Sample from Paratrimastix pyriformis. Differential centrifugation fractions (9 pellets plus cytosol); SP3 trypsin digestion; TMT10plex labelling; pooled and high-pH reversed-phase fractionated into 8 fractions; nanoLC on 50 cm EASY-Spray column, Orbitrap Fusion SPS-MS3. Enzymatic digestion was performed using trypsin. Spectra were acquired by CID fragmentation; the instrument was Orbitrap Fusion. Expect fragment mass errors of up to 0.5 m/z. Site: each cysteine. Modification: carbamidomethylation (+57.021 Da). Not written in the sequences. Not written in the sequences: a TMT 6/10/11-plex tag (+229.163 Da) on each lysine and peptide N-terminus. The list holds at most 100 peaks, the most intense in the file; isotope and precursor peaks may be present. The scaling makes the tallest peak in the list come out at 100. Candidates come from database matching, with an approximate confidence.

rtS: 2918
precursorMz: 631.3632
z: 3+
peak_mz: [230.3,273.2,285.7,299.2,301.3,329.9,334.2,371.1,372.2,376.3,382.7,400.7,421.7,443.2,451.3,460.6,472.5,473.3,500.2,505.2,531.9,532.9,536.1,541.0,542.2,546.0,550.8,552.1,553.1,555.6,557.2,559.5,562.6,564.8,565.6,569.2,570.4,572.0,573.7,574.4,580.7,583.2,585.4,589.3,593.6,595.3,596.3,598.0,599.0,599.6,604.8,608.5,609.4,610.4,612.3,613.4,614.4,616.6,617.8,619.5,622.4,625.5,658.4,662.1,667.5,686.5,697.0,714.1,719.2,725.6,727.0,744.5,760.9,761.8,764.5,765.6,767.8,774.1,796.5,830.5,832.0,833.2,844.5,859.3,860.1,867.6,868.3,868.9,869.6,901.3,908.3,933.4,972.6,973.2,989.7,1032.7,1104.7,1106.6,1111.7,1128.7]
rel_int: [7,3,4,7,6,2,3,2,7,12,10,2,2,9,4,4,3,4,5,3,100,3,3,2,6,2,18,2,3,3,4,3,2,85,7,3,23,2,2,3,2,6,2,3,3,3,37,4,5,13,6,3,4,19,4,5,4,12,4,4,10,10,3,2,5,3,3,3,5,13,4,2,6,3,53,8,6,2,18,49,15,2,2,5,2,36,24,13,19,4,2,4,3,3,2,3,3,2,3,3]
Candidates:
  AAAGGTGDAARPPPPK [0.99]
Modified residues: only the fixed ones
Chemical formula: C77[13C]8H140N22[15N]2O24
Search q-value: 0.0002
Source protein: Nucleolar protein of 40 kDa (PAPYR_7831, A0ABQ8UBZ8)
Position in protein: 12-27
Taxon: Paratrimastix pyriformis
Neutral mass: 1891.068 Da
Order not fixed by the main ion series: G5-T6
Assignments: 376.3 y1, 473.3 y2, 570.4 y3, 667.5 y4, 764.5 y5, 382.7 y5^2, 531.9 y8^2, 589.3 y9^2, 725.6 y13^2, 760.9 y14^2, 796.5 y15^2, 301.3 b1, 372.2 b2, 443.2 b3, 500.2 b4, 658.4 b6, 830.5 b8, 972.6 b10, 1128.7 b11, 564.8 b11^2, 613.4 b12^2, 625.5 precursor-H2O^3, 765.6 y5 iso1